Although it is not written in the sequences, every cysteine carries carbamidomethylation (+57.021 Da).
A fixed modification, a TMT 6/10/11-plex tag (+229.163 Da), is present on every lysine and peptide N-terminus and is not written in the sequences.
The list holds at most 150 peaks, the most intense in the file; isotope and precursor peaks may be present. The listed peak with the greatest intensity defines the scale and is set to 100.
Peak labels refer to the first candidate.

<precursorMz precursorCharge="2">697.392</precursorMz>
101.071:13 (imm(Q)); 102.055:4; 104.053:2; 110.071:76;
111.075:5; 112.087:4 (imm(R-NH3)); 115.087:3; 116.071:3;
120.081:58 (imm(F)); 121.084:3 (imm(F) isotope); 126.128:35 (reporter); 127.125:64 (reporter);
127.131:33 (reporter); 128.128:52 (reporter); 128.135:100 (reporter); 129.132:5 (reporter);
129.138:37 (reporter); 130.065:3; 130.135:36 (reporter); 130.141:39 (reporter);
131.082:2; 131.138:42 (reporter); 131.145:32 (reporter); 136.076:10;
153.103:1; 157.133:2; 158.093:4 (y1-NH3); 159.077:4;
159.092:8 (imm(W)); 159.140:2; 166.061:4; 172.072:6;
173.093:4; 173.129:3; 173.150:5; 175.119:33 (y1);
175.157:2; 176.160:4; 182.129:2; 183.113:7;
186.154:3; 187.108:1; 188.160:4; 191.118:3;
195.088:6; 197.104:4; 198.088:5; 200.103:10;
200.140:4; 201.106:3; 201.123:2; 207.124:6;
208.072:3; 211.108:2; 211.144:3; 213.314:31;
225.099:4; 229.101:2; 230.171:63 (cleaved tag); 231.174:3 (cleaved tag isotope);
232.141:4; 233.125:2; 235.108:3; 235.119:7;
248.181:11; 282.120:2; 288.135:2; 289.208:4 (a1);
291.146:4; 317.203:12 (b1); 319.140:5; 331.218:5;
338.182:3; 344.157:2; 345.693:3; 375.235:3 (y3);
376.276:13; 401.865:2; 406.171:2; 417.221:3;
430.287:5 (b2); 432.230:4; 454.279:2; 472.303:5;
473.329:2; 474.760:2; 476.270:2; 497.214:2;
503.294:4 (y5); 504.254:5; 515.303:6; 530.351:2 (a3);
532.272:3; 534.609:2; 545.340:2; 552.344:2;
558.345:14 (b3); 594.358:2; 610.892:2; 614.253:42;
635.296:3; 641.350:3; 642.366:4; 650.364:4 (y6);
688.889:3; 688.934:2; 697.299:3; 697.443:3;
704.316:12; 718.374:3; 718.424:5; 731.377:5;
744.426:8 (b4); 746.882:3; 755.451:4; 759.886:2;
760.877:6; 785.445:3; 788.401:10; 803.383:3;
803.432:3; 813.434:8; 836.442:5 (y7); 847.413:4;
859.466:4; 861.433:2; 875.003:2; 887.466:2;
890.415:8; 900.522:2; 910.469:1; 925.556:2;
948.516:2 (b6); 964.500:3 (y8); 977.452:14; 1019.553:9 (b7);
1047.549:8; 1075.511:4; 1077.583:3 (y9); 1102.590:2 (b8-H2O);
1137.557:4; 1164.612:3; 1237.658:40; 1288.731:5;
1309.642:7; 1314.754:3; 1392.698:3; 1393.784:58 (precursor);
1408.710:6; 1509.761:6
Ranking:
#1 SLQWFGATVR	0.99
Chemical formula: C62[13C]4H101N16[15N]O16; Explained intensity: 56%; Bonds covered: 8 of 9; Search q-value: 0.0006; Source protein: Integrin alpha-5 (ITGA5, P08648); Protein positions: 138-147; Protein's organism: Homo sapiens; Measured neutral mass: 1392.769 Da

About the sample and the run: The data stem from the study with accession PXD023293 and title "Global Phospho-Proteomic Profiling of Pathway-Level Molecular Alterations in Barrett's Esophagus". Sample organism: Homo sapiens. Recorded for this sample: material: esophageal biopsy; multiplexed: Barrett's esophagus, paired adjacent normal and non-Barrett's control biopsies. Proteolysis was carried out with trypsin. The measurements were made on Q Exactive HF-X. The software merged each recognised isotope cluster into one peak at charge 1.